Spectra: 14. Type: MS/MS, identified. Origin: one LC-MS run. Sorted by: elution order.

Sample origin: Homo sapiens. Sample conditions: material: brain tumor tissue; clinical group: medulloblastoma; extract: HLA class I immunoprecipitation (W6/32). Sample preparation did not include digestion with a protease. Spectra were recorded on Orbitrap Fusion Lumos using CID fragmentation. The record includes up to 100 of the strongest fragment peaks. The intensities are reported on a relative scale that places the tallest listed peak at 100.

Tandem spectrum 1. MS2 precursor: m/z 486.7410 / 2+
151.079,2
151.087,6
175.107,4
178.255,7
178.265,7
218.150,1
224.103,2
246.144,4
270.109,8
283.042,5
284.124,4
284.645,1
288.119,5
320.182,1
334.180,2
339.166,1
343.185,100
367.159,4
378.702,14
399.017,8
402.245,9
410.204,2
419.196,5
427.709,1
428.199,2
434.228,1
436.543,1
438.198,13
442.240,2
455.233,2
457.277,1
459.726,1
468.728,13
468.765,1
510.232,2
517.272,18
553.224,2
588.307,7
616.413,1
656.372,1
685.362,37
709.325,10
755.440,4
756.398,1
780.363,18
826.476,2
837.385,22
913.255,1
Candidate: ESAPADRAGV
How sure: very high
Next best: nothing close
Theoretical neutral mass: 971.4672 Da
Cleavages seen: 8 of 9
Organism: Homo sapiens
Ion assignments:
y2	175.107
y3	246.144
b3-H2O	270.109
int(PAD)	284.124
b3	288.119
y7-H2O++	334.180
y7++	343.185
b4-H2O	367.159
y8++	378.702
y4	402.245
b9-H2O++	419.196
b9++	428.199
b5-H2O	438.198
y5	517.272
b6-H2O	553.224
y6	588.307
y7	685.362
b7-H2O	709.325
y8	756.398
b8-H2O	780.363
b9-H2O	837.385

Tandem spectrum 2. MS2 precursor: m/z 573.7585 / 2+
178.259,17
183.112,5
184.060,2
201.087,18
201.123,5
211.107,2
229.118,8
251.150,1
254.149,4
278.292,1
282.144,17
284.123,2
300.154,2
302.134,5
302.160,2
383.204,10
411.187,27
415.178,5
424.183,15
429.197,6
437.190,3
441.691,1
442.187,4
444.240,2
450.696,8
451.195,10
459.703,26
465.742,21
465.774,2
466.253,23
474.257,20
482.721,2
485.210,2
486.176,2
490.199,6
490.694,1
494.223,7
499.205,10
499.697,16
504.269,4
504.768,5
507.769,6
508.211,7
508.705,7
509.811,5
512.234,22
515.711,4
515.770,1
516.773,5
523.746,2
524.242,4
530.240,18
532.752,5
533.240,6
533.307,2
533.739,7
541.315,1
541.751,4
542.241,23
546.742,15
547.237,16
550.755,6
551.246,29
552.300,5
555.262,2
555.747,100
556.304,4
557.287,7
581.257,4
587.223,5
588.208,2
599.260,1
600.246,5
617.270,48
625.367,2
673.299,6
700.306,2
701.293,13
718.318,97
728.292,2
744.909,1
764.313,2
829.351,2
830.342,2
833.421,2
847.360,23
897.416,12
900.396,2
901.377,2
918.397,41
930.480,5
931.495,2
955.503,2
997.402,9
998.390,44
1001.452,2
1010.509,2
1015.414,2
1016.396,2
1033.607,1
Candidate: EVAETSM(ox)HNL
How sure: very high
Next best: nothing close
Theoretical neutral mass: 1145.5023 Da
Cleavages seen: 7 of 9
Organism: Homo sapiens
Ion assignments:
int(AE)	201.087
a2	201.123
b2-H2O	211.107
b2	229.118
b3-H2O	282.144
int(AET-H2O)	284.123
b3	300.154
int(AET)	302.134
y3	383.204
b4-H2O	411.187
y7-H2O++	415.178
y7++	424.183
b4	429.197
b8-H2O++	442.187
y8-H2O++	450.696
y8++	459.703
int(SM(ox)HN)	486.176
b9-H2O++	499.205
b9-NH3++	499.697
b9++	508.211
b5-H2O	512.234
b5	530.240
y5-NH3	600.246
y6-H2O	700.306
y6-NH3	701.293
y6	718.318
b7	764.313
y7-H2O	829.351
y7	847.360
b8	901.377
y8	918.397
b9-H2O	997.402
b9-NH3	998.390
b9	1015.414

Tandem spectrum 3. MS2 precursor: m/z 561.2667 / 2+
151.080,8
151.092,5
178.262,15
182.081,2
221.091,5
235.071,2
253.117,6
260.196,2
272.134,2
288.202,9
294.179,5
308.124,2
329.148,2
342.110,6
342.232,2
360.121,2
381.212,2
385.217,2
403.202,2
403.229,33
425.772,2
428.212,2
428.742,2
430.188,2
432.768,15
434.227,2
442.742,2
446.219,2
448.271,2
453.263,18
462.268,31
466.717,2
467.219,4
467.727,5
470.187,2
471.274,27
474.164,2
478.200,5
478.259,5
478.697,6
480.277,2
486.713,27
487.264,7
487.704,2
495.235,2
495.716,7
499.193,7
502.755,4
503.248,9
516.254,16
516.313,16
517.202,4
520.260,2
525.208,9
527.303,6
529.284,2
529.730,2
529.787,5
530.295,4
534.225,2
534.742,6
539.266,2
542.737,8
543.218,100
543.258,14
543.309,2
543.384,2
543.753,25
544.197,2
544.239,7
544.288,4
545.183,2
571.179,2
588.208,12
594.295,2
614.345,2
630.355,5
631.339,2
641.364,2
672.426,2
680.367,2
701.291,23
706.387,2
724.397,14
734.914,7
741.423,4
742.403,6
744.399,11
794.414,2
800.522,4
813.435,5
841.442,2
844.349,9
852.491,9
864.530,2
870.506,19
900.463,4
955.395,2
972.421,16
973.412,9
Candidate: ETM(ox)NNIDRL
How sure: very high
Next best: nothing close
Theoretical neutral mass: 1120.5183 Da
Cleavages seen: 7 of 8
Organism: Homo sapiens
Ion assignments:
y2	288.202
b3-H2O	360.121
y3-H2O	385.217
y3	403.229
y7++	446.219
b4-H2O	474.164
b8-H2O++	486.713
b8++	495.716
y4	516.313
b5-H2O	588.208
y5	630.355
b6-H2O	701.291
y6	744.399
b8-H2O	972.421

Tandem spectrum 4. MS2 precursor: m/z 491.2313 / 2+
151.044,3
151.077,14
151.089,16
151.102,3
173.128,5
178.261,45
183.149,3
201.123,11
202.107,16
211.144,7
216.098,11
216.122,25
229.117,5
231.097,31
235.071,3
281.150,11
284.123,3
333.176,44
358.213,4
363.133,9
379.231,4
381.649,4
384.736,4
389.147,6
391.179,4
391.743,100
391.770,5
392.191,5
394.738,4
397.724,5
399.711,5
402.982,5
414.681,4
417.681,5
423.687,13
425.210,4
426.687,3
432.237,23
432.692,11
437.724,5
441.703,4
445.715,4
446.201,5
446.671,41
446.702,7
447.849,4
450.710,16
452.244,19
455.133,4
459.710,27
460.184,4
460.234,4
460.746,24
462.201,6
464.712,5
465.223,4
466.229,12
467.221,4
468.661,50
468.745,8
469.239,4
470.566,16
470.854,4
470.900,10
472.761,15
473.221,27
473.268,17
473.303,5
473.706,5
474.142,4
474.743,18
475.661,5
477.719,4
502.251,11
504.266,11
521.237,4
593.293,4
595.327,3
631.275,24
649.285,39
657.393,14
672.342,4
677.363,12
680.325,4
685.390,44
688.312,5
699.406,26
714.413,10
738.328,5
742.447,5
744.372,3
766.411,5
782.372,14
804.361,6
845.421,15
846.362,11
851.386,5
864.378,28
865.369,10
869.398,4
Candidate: ETASLM(ox)SQV
How sure: very high
Next best: nothing close
Theoretical neutral mass: 980.4485 Da
Cleavages seen: 6 of 8
Organism: Homo sapiens
Ion assignments:
y2-NH3	229.117
b2	231.097
b3-H2O	284.123
y3	333.176
y4-H2O	462.201
b5	502.251
y5	593.293
b6-H2O	631.275
b6	649.285
y6	680.325
b8-H2O	846.362
b8	864.378

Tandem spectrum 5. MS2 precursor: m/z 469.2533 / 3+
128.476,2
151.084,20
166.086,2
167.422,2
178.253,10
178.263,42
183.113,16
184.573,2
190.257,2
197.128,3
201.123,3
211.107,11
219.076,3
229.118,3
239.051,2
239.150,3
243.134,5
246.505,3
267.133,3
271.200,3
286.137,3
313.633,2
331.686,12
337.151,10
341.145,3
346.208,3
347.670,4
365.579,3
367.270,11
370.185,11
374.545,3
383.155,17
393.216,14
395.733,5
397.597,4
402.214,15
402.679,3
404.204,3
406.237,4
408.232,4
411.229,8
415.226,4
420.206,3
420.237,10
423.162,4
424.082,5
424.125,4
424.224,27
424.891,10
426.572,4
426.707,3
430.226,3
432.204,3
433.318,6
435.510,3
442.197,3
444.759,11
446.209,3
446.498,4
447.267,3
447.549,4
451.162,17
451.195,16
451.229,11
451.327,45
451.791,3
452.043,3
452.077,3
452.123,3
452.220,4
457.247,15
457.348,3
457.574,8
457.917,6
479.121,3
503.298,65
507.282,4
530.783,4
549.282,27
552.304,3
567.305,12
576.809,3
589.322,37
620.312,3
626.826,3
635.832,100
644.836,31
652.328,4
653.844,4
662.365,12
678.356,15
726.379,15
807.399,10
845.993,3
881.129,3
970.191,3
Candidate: EVGDSKKLFFHV
How sure: very high
Next best: nothing close
Theoretical neutral mass: 1404.7402 Da
Cleavages seen: 8 of 11
Organism: Homo sapiens
Ion assignments:
a2	201.123
b2-H2O	211.107
b2	229.118
b3	286.137
y5++	331.686
b4-H2O	383.155
y10+++	393.216
y6++	395.733
y3	402.214
b8-H2O++	420.237
int(FFH)	432.204
y8++	503.298
y4	549.282
b10-H2O++	567.305
y10++	589.322
b11-H2O++	635.832
b11++	644.836
y5	662.365
b7-H2O	726.379

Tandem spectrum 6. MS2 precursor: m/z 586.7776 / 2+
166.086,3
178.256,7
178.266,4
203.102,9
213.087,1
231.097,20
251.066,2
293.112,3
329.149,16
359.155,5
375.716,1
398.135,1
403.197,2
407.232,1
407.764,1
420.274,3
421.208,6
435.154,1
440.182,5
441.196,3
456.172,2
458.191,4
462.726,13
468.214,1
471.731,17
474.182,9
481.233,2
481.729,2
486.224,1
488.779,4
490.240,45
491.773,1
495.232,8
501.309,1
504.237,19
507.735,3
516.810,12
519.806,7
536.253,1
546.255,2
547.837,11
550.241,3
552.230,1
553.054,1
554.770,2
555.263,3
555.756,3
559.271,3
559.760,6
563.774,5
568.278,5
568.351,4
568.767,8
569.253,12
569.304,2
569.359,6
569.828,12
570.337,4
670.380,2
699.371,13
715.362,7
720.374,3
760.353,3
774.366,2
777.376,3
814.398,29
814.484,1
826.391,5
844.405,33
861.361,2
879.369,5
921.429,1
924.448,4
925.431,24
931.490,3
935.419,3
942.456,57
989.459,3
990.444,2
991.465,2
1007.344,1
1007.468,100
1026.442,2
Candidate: TEQDLKEYF
How sure: very high
Next best: nothing close
Theoretical neutral mass: 1171.5397 Da
Cleavages seen: 7 of 8
Organism: Homo sapiens
Ion assignments:
y1	166.086
a2	203.102
b2-H2O	213.087
b2	231.097
int(EY)	293.112
y2	329.149
b3	359.155
int(KEY-H2O)	403.197
int(KEY)	421.208
y3-H2O	440.182
b4-H2O	456.172
y3	458.191
y7-H2O++	462.726
y7++	471.731
b4	474.182
b8-H2O++	495.232
b8++	504.237
y8++	536.253
y4-H2O	568.278
b5-H2O	569.253
y5	699.371
b6	715.362
y6	814.398
b7-H2O	826.391
b7	844.405
y7-H2O	924.448
y7-NH3	925.431
y7	942.456
b8-H2O	989.459
b8-NH3	990.444
b8	1007.468

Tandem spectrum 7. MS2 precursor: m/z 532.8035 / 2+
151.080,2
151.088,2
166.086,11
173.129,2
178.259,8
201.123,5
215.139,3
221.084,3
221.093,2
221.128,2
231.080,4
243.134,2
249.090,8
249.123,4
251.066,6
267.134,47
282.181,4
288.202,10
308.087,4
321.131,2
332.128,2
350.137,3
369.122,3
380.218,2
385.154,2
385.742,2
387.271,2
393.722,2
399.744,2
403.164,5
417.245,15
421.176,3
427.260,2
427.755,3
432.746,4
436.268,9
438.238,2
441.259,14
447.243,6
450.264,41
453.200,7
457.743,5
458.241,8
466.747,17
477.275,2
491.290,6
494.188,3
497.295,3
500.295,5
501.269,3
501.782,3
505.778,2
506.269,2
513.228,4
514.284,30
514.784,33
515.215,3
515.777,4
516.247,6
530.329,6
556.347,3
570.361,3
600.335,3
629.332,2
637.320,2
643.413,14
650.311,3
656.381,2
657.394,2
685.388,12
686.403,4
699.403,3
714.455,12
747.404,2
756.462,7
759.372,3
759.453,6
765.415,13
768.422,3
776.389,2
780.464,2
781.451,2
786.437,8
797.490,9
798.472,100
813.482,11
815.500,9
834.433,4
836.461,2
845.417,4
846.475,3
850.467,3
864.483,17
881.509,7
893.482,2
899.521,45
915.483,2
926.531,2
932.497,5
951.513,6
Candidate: ISVKQEITF
How sure: very high
Next best: nothing close
Theoretical neutral mass: 1063.5914 Da
Cleavages seen: 8 of 8
Organism: Homo sapiens
Ion assignments:
y1	166.086
a2	173.129
b2	201.123
int(IT)	215.139
int(EI)	243.134
y2-H2O	249.123
y2	267.134
b3-H2O	282.181
y3	380.218
b7++	399.744
y7++	432.746
b8-H2O++	441.259
b8++	450.264
b5	556.347
y5	637.320
a6	657.394
b6	685.388
y6-H2O	747.404
y6	765.415
b7-H2O	780.464
b7-NH3	781.451
b7	798.472
y7-H2O	846.475
y7	864.483
b8-H2O	881.509
b8	899.521
y8	951.513
Looks chimeric with: M(ox)TTAILERL, 2+, precursor 532.29. Ions: b2 249.090, y2 288.202, b3 350.137, y3 417.245, b4 421.176, y4 530.329, y5 643.413, y6 714.455, b7 776.389, y7 815.500

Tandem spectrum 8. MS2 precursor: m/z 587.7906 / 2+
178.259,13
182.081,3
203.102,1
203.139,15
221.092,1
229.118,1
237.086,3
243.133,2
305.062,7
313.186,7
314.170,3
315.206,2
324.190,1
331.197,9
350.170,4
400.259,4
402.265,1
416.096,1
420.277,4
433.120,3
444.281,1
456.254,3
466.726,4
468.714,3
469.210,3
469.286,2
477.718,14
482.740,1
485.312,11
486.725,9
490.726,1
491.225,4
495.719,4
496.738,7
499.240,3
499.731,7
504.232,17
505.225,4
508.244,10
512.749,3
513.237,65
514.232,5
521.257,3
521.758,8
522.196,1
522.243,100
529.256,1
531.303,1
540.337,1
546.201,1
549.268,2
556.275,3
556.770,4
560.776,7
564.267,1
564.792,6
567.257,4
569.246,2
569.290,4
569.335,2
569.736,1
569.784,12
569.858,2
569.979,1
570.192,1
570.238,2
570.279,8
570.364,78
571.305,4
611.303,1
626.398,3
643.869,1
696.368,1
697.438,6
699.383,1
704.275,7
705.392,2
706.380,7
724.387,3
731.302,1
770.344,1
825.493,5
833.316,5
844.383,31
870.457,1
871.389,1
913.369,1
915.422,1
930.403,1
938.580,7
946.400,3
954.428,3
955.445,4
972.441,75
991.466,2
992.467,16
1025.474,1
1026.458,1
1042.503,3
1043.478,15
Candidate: TTFEHDIQAL
How sure: very high
Next best: nothing close
Theoretical neutral mass: 1173.5666 Da
Cleavages seen: 7 of 9
Organism: Homo sapiens
Ion assignments:
b2	203.102
y2	203.139
int(DI)	229.118
y3-H2O	313.186
y3-NH3	314.170
y3	331.197
b3	350.170
y4	444.281
b8-H2O++	477.718
b8++	486.725
b9-H2O++	513.237
b9++	522.243
y6	696.368
b6	731.302
b7	844.383
b8-H2O	954.428
y8-NH3	955.445
b8	972.441
b9-H2O	1025.474
b9-NH3	1026.458
b9	1043.478

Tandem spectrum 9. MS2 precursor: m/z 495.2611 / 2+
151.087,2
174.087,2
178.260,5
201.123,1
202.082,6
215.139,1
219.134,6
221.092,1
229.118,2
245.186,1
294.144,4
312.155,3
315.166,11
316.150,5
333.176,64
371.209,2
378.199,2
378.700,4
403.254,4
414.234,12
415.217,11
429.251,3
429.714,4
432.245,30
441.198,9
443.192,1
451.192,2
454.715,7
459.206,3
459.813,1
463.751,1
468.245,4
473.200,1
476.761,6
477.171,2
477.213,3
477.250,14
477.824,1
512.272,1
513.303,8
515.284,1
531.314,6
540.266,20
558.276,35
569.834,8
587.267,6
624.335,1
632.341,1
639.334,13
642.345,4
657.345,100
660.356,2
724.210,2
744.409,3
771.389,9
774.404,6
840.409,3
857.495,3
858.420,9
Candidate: ETVEVVNSL
How sure: very high
Next best: nothing close
Theoretical neutral mass: 988.5077 Da
Cleavages seen: 6 of 8
Organism: Homo sapiens
Ion assignments:
int(NS-CO)	174.087
y2-H2O	201.123
int(NS)	202.082
y2	219.134
int(VE)	229.118
b3-H2O	312.155
y3-H2O	315.166
y3-NH3	316.150
y3	333.176
y4-H2O	414.234
y4-NH3	415.217
y4	432.245
b4-H2O	441.198
b4	459.206
y5-H2O	513.303
y5	531.314
b5-H2O	540.266
b5	558.276
b6-H2O	639.334
y6-H2O	642.345
b6	657.345
y6	660.356
b7	771.389
b8-H2O	840.409
b8	858.420

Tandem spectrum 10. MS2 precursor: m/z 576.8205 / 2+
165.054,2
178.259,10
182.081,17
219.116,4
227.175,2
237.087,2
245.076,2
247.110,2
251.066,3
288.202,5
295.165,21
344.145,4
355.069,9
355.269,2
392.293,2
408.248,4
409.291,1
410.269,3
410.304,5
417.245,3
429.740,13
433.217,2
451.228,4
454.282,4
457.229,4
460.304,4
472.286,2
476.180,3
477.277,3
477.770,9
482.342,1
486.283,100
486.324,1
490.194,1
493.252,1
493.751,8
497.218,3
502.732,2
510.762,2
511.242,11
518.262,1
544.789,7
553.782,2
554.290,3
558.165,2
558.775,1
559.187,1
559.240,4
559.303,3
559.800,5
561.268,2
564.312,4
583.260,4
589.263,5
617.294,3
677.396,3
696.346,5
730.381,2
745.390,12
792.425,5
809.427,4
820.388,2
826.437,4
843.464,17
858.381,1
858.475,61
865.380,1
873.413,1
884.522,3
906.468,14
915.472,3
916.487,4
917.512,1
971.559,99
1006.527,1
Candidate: KLM(ox)ENILLY
How sure: very high
Next best: nothing close
Theoretical neutral mass: 1151.6260 Da
Cleavages seen: 4 of 8
Organism: Homo sapiens
Ion assignments:
y1	182.081
int(IL)	227.175
y2	295.165
y3	408.248
b7++	429.740
b8-H2O++	477.277
b8-NH3++	477.770
b8++	486.283
b4	518.262
b6	745.390
b7	858.475
b8	971.559
y8-H2O	1006.527

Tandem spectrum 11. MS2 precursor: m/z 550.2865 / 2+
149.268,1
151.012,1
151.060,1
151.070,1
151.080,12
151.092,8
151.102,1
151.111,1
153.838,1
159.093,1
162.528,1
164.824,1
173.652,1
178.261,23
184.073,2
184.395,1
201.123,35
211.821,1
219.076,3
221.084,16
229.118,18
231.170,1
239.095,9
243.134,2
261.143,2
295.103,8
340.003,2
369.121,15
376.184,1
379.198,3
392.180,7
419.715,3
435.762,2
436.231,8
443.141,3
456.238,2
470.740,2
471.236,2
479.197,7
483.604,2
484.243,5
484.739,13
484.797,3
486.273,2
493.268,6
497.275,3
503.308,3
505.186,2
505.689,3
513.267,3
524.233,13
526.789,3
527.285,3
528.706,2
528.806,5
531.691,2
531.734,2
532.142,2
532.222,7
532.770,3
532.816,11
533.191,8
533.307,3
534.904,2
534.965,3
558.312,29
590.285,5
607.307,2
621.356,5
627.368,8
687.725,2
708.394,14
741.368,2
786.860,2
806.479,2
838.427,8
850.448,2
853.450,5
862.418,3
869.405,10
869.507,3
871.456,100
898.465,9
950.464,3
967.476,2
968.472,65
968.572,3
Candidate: DIYSKFDVI
How sure: very high
Next best: nothing close
Theoretical neutral mass: 1098.5597 Da
Cleavages seen: 6 of 8
Ion assignments:
a2	201.123
b2	229.118
y2	231.170
int(YSK)	379.198
b3	392.180
y7++	436.231
b8++	484.739
y4	493.268
b5-NH3	590.285
b5	607.307
y5	621.356
y6	708.394
y7-H2O	853.450
b7	869.405
y7	871.456
b8-H2O	950.464
b8	968.472

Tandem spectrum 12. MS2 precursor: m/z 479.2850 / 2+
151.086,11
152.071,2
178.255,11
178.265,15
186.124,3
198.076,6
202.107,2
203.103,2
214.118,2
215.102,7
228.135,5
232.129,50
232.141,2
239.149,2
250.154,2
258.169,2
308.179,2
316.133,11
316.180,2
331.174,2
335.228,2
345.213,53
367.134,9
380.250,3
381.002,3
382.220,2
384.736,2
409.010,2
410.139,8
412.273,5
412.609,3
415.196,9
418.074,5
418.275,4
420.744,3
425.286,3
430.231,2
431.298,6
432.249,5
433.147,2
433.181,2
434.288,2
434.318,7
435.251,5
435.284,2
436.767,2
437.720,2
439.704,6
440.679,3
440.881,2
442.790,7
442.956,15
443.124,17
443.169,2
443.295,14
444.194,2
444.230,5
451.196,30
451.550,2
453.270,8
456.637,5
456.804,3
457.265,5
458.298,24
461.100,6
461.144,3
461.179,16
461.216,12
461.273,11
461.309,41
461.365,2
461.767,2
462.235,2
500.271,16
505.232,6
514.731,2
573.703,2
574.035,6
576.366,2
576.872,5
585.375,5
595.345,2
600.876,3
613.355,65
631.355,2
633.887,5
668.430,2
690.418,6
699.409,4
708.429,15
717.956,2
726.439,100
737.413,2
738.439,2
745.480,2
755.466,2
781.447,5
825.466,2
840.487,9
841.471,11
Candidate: TTSPILINV
How sure: very high
Next best: nothing close
Theoretical neutral mass: 956.5542 Da
Cleavages seen: 6 of 8
Organism: Homo sapiens
Ion assignments:
b2	203.103
y2-H2O	214.118
y2-NH3	215.102
int(IN)	228.135
y2	232.129
y3	345.213
y4	458.298
b5	500.271
b6-H2O	595.345
b6	613.355
y6	668.430
b7-H2O	708.429
b7	726.439
y7-NH3	738.439
y7	755.466
b8	840.487

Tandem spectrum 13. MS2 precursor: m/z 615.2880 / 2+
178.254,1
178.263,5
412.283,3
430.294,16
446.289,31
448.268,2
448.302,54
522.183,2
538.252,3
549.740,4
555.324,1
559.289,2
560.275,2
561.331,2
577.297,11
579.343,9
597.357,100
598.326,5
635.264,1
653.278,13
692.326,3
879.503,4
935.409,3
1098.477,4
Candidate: TTFNIDDQYL
How sure: high
Next best: nothing close
Theoretical neutral mass: 1228.5612 Da
Cleavages seen: 4 of 9
Organism: Homo sapiens
Ion assignments:
y4	538.252
b5-H2O	559.289
b5-NH3	560.275
b5	577.297
y5-H2O	635.264
y5	653.278
b6	692.326
b8	935.409
b9	1098.477

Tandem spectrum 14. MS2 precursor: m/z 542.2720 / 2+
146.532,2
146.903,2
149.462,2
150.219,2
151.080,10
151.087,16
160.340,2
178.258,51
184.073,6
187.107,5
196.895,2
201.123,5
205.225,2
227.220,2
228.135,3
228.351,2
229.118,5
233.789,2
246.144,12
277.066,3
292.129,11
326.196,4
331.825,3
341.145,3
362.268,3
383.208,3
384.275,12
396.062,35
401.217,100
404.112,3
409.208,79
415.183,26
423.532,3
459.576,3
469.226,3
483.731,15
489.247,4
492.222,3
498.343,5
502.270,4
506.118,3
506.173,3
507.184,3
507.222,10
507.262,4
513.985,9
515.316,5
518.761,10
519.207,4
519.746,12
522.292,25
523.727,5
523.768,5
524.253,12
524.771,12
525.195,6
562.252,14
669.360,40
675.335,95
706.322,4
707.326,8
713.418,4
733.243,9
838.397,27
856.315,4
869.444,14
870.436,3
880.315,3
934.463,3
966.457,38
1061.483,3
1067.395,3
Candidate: DVAEFLYQV
How sure: very high
Next best: nothing close
Theoretical neutral mass: 1082.5284 Da
Cleavages seen: 6 of 8
Organism: Homo sapiens
Ion assignments:
a2	187.107
y2-H2O	228.135
y2-NH3	229.118
y2	246.144
int(YQ)	292.129
y3	409.208
b4	415.183
y4	522.292
b5	562.252
y5	669.360
b6	675.335
b7	838.397
y7	869.444
b8	966.457